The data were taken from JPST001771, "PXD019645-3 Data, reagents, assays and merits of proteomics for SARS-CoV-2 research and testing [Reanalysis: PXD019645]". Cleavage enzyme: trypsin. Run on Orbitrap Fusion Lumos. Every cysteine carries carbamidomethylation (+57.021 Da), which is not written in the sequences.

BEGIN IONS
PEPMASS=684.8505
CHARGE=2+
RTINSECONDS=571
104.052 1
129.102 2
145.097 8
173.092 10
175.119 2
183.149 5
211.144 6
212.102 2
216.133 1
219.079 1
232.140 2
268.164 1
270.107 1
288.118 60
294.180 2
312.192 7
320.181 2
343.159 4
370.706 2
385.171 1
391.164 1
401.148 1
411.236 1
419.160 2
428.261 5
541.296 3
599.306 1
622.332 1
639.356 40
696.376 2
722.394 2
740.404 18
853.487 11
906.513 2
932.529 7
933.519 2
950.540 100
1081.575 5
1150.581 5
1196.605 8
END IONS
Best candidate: TADMPLTPNPVGR
Estimated confidence: 0.99
Next best: none in contention
Molecular formula: C58H97N17O19S
Backbone bonds with an ion: 9 of 12
Neutral mass: 1367.686 Da
Fragment ions:
ion	m/z
Imm-M	104.05
a2	145.10
b2	173.09
y1	175.12
PL-CO internal	183.15
PL internal	211.14
PN internal	212.10
y2	232.14
b3-H2O	270.11
b3	288.12
PLT-H2O internal	294.18
PLT internal	312.19
y6²⁺	320.18
y7²⁺	370.71
a4	391.16
b4-H2O	401.15
y4-NH3	411.24
b4	419.16
y4	428.26
y10²⁺	541.30
y6-NH3	622.33
y6	639.36
y7-H2O	722.39
y7	740.40
y8	853.49
y9-H2O	932.53
y9-NH3	933.52
y9	950.54
y10	1081.58
y11	1196.61